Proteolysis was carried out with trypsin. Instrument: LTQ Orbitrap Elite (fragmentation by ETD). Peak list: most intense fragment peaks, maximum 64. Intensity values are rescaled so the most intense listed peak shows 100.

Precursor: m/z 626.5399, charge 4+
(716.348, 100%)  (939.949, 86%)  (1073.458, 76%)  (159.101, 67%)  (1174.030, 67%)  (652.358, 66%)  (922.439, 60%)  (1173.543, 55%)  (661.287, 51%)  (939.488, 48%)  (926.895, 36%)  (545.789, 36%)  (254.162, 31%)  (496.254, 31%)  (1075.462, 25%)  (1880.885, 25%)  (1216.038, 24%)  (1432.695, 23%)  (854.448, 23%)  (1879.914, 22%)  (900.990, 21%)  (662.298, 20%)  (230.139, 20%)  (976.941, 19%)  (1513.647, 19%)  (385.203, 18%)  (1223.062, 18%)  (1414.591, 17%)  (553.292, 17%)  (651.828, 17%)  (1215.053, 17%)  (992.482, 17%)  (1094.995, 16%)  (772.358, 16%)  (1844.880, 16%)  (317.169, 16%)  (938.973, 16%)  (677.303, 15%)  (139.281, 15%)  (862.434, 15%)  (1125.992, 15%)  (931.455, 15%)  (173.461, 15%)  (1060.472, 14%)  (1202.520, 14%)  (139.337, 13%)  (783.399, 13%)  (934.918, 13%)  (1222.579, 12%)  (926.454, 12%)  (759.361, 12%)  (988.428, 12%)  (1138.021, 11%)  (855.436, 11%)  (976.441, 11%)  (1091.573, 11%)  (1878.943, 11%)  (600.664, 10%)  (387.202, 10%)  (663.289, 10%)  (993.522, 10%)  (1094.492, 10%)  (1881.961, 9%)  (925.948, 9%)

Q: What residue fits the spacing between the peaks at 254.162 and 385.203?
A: Taking the difference yields 131.041, in agreement with methionine (M), residue mass 131.040.

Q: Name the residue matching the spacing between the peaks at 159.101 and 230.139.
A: Peak-to-peak difference 71.038; matches alanine (A), residue mass 71.037.

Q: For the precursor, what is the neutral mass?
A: Applying (m/z − 1.00728) × 4 yields 2502.130 Da.

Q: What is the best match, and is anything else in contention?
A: HVMAPVMAHVDPEEPWSPC[+57.0215]SAR
Estimated probability: 99%

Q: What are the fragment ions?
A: 677.303 -> y6+, 159.101 -> z1+, 230.139 -> z2+, 317.169 -> z3+, 661.287 -> z6+, 1073.458 -> z9+, 1202.520 -> z10+, 1414.591 -> z12+, 1513.647 -> z13+, 926.895 -> z16++, 976.441 -> z17++, 1060.472 -> z19++, 1125.992 -> z20++, 254.162 -> c2+, 385.203 -> c3+, 553.292 -> c5+, 652.358 -> c6+, 783.399 -> c7+, 854.448 -> c8+, 496.254 -> c9++, 545.789 -> c10++, 651.828 -> c12++, 716.348 -> c13++, 922.439 -> c16++, 1094.492 -> c19++, 1138.021 -> c20++, 1173.543 -> c21++, 662.298 -> z6+H+, 976.941 -> z17++ iso1, 1094.995 -> c19++ iso1

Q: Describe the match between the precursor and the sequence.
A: Expected m/z 626.5383; deviation +2.5 ppm.